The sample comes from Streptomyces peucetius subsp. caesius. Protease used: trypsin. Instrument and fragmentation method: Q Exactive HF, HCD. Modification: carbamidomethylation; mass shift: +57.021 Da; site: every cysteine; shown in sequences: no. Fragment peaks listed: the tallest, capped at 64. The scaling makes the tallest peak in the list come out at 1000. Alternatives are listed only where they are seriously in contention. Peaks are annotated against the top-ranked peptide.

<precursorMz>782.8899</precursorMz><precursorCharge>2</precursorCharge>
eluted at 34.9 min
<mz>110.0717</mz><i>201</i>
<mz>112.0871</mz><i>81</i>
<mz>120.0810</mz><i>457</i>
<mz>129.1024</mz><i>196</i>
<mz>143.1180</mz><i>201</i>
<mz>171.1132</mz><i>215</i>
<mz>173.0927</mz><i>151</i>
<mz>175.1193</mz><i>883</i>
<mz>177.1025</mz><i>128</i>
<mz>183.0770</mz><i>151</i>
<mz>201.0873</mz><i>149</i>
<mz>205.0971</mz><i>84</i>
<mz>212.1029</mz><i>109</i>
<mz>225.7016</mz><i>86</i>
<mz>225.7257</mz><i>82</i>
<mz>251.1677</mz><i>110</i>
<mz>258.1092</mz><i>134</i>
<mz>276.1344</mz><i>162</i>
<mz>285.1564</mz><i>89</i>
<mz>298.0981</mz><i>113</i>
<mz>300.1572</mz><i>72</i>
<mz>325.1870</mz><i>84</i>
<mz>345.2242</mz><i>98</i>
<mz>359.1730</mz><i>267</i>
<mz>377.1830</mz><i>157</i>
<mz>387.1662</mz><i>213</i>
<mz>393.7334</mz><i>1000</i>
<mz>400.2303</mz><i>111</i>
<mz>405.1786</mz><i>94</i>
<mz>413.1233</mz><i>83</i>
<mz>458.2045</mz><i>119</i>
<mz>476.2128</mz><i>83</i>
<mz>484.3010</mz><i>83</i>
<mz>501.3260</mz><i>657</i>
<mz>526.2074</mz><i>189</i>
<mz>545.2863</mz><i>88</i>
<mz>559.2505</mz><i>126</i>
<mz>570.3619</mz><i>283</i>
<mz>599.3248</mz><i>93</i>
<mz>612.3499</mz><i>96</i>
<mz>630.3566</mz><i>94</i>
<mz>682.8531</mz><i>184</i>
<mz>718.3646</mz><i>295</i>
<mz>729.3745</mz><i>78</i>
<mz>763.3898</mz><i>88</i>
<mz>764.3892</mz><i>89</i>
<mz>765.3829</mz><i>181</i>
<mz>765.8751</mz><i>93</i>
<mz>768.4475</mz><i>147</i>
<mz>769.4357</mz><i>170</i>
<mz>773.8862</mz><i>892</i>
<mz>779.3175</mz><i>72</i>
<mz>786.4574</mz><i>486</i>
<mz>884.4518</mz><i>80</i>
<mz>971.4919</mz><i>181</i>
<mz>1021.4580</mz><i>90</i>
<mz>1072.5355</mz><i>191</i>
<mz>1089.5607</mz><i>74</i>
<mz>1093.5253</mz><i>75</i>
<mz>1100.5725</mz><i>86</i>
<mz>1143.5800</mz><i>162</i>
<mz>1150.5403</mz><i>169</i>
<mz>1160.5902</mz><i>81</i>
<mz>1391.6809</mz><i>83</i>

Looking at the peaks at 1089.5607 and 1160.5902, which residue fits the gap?
The gap comes to 71.0295. The residue that fits is alanine (A), residue mass 71.0371.

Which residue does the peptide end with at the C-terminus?
Residue: arginine (R).

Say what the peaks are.
112.0871: Imm-R-NH3, 120.0810: Imm-F, 143.1180: int GL-CO, 171.1132: int GL, 173.0927: a(2), 175.1193: y(1), 177.1025: int GF-CO, 183.0770: b(2)-H2O, 201.0873: b(2), 205.0971: int GF, 258.1092: b(3), 276.1344: int AGF, 300.1572: int LDA, 377.1830: a(4), 387.1662: b(4)-H2O, 393.7334: y(7)(2+), 405.1786: b(4), 458.2045: b(5)-H2O, 476.2128: b(5), 484.3010: y(4)-NH3, 501.3260: y(4), 545.2863: y(10)(2+), 559.2505: b(6)-H2O, 599.3248: y(5)-NH3, 682.8531: y(13)(2+), 718.3646: y(14)(2+), 768.4475: y(7)-H2O, 769.4357: y(7)-NH3, 773.8862: precursor-H2O(2+), 779.3175: b(8), 786.4574: y(7), 884.4518: y(8)-NH3, 971.4919: y(9)-NH3, 1072.5355: y(10)-NH3, 1089.5607: y(10), 1143.5800: y(11)-NH3, 1160.5902: y(11)

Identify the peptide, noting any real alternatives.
{"EAGFATSDGLDAVRR": "99%"}

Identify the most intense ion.
The peak at m/z 393.7334 belongs to y(7)(2+), i.e. the last 7 residues (GLDAVRR), charge 2+.

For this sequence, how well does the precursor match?
Error in ppm: +0.7 (calculated m/z 782.8893).